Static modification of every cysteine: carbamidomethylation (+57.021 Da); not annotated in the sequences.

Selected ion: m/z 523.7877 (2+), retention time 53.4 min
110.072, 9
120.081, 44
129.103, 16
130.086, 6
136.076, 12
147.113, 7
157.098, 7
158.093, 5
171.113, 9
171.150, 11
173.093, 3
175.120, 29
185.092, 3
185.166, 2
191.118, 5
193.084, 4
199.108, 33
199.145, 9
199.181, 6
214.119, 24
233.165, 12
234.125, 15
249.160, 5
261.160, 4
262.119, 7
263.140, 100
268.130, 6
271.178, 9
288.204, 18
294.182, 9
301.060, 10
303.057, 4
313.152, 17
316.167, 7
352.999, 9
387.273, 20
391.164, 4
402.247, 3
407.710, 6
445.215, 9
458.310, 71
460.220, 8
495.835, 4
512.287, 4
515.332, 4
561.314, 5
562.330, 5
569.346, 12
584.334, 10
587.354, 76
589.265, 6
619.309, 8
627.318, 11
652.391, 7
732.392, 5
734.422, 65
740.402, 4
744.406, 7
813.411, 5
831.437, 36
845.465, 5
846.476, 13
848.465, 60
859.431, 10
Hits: {"(ac)-GVNFEAVLR": "very strong"}
Modifications: acetylation on the N-terminus; Precursor error: +5.0 ppm; Explained intensity: 60%; Backbone bonds with an ion: 7 of 8; Source protein: Transmembrane and coiled-coil domain-containing protein 3 (TMCO3, Q6UWJ1); Species: Homo sapiens; Neutral mass: 1045.561 Da; Residues the ladder does not order: G1-V2
Ion assignments: y1 at 175.12, y2 at 288.20, y3 at 387.27, y4 at 458.31, y5 at 587.35, y5++ at 294.18, y6 at 734.42, y7 at 848.47, b2 at 199.11, b3 at 313.15, b4 at 460.22, b5 at 589.27, y1-NH3 at 158.09, y2-NH3 at 271.18, y5-H2O at 569.35, y7-NH3 at 831.44, a2 at 171.11, int VN at 214.12, int NF-CO at 234.13, int NF at 262.12, int NFE at 391.16, immonium F at 120.08

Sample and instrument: The sample was obtained from Homo sapiens. Proteins were subjected to digestion with trypsin. Peptide fragmentation: HCD.